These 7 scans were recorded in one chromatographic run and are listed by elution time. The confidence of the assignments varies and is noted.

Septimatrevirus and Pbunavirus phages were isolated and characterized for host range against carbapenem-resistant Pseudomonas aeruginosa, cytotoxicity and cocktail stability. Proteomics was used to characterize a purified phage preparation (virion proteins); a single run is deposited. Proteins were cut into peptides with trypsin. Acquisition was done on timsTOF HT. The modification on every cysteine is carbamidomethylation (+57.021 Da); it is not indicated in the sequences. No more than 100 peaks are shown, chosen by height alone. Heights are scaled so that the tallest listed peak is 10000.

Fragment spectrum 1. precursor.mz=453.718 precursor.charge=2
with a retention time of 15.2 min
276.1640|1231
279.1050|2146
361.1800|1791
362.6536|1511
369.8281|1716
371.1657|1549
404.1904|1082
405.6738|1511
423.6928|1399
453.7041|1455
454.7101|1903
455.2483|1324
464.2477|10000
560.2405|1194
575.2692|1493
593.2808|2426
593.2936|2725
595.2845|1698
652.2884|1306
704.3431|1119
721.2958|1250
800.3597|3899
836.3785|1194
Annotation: 276.16 y2, 361.18 y6^2, 464.25 y4, 575.27 y5-18, 593.29 y5
Ranked matches:
1. ANQESTTR (confidence 0.75)

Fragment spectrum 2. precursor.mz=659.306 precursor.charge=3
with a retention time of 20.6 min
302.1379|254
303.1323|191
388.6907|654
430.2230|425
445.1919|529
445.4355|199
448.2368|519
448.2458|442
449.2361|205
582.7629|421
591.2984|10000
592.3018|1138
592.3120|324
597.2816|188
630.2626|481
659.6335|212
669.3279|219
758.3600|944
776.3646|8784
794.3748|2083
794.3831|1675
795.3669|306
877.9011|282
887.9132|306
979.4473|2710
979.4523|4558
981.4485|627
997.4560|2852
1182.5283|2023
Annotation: -
Ranked matches: unknown

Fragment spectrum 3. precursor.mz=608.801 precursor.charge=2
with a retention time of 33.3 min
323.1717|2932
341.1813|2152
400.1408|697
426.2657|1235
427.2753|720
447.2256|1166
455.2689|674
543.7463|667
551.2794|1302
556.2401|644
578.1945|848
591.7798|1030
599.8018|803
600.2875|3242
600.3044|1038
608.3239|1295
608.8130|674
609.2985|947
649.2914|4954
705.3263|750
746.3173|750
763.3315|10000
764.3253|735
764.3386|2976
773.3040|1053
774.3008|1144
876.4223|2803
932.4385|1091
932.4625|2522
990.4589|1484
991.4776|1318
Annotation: -
Ranked matches: unknown

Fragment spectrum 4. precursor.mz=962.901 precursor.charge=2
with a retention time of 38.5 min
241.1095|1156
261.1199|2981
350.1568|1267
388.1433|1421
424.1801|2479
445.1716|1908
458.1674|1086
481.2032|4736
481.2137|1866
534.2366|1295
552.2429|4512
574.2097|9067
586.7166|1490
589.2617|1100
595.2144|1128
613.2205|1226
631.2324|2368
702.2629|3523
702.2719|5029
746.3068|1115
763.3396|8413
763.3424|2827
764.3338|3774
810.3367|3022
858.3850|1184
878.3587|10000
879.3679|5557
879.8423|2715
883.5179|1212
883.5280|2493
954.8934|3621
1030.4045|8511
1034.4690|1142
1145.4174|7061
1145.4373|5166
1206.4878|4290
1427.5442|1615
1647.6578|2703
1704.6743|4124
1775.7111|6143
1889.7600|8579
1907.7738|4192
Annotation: -
Ranked matches: no peptide assigned

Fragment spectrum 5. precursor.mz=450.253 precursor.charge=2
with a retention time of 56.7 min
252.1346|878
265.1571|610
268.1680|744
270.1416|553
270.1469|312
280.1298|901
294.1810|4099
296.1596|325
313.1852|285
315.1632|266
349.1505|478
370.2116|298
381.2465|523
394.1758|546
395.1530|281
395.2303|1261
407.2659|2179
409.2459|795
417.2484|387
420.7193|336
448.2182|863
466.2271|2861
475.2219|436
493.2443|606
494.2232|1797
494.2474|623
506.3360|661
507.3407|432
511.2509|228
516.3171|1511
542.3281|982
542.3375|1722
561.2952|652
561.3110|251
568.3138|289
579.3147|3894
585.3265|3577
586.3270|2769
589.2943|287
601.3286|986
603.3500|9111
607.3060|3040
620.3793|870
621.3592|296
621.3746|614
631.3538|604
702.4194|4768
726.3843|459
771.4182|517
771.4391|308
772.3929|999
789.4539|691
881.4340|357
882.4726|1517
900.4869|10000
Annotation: -
Ranked matches: unidentified

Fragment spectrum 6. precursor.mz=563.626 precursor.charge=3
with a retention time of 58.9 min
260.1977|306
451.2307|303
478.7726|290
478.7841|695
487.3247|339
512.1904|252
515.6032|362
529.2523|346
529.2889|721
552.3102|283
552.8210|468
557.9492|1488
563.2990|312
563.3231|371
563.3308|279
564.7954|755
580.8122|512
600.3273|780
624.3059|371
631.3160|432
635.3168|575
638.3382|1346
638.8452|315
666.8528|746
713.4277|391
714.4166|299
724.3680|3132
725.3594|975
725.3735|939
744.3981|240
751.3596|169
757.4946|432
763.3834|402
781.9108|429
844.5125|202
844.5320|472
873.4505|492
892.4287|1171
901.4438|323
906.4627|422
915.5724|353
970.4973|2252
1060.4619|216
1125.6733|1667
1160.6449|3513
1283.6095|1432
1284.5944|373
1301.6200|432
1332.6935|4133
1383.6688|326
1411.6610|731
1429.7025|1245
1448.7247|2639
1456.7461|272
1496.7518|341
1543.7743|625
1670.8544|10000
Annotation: 260.20 y2, 478.78 y8^2, 552.31 y9^2, 557.95 parent-17^3, 638.34 y11^2, 638.85 y11^2 isotope, 666.85 y12^2, 713.43 y6, 724.37 y13^2, 763.38 b14-17^2, 1160.64 y10, 1283.61 b12-18, 1284.59 b12-17, 1301.62 b12, 1332.69 y12, 1411.66 b13-18, 1429.70 y13-18, 1543.77 y14-17
Ranked matches:
1. QLDGDGFSRPLDQLK (confidence 0.99)

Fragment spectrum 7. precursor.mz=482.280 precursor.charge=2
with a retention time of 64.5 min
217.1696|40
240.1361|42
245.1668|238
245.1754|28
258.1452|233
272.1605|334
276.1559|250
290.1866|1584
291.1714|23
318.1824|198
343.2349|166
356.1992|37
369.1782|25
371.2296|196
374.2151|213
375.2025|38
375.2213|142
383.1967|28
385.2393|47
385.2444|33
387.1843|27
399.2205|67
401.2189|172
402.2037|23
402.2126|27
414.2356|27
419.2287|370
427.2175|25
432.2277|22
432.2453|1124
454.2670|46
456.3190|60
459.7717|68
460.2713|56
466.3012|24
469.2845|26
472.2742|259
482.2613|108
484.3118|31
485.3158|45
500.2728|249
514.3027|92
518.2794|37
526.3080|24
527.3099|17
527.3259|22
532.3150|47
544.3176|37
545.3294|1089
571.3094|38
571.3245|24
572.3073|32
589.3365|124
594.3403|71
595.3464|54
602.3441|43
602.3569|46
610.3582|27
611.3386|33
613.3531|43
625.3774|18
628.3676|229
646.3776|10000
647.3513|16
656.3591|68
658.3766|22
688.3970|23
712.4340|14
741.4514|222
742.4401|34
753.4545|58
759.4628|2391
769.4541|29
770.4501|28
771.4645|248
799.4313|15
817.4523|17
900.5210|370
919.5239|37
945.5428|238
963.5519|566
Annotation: 258.15 b4-17^2, 272.16 int TIG, 290.19 a2, 318.18 b2, 343.23 int KTI, 385.24 int TIGL, 401.22 b3-18, 402.20 b3-17, 414.24 y4-18, 419.23 b3, 432.25 y4, 514.30 b4-18, 532.32 b4, 545.33 y5, 571.32 b5-18, 589.34 b5, 628.37 y6-18, 646.38 y6, 799.43 b7-18, 817.45 b7, 963.55 parent
Ranked matches:
1. (ac)-FKTIGLDK (confidence 0.30)